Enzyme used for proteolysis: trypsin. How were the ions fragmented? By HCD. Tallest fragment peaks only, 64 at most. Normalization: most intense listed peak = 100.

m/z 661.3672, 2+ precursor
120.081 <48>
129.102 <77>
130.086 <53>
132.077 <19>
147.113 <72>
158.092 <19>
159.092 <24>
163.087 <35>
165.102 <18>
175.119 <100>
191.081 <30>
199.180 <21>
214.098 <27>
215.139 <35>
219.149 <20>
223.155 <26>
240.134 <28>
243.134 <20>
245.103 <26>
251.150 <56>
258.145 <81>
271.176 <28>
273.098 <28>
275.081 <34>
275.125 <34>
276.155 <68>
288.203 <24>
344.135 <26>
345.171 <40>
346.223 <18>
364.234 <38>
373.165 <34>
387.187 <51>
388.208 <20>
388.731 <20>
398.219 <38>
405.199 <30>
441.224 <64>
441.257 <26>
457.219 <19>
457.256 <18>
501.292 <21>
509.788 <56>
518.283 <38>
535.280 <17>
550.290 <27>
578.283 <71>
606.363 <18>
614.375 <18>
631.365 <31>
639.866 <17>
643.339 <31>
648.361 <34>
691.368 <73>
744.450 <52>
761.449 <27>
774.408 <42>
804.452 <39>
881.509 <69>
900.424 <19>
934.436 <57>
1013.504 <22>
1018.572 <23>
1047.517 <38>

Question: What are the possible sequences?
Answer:
  [Carbamyl]-FLHHLIIEEK (prob. 99%)

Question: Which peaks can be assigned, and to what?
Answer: 120.081: imm(F), 129.102: y1-H2O, 130.086: y1-NH3, 147.113: y1, 163.087: a1, 191.081: b1, 215.139: IE-CO internal, 223.155: LH-CO internal, 243.134: IE internal, 251.150: LH internal, 258.145: y2-H2O, 275.125: HH internal, 276.155: y2, 364.234: HLI internal, 387.187: y3-H2O, 388.208: LHH internal, 405.199: y3, 441.224: b3, 441.257: y7^2+, 501.292: LHHL internal, 509.788: y8^2+, 518.283: y4, 550.290: a4, 578.283: b4, 631.365: y5, 691.368: b5, 744.450: y6, 804.452: b6, 881.509: y7, 1018.572: y8

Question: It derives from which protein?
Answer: Structural maintenance of chromosomes flexible hinge domain-containing protein 1 (SMCHD1, A6NHR9), residues 305 to 314.

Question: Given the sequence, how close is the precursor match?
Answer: The expected m/z is 661.3668, making the error +0.6 ppm.

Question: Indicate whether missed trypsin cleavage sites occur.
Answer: No.

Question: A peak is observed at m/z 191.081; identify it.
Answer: It is b1 at m/z 191.081: the first residue (F), charge 1+.